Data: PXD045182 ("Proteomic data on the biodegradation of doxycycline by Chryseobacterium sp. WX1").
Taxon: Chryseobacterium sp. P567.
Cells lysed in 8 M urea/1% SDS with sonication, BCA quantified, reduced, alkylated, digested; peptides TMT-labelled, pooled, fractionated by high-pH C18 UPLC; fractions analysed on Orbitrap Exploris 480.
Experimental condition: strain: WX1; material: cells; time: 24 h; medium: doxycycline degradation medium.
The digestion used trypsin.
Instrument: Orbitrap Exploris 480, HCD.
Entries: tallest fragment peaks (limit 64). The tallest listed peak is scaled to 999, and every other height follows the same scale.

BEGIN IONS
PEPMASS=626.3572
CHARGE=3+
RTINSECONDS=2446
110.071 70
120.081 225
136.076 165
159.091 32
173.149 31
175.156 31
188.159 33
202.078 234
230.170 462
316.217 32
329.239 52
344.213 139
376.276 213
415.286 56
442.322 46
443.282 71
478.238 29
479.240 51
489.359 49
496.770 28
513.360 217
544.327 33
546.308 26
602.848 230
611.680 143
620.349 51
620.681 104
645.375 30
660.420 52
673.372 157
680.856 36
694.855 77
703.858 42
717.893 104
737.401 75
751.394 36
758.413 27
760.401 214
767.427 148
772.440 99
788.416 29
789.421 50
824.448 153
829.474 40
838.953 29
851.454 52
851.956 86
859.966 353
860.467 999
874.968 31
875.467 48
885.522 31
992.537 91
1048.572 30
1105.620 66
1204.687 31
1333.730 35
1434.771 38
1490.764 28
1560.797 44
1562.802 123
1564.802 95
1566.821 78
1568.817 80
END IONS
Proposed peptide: unidentified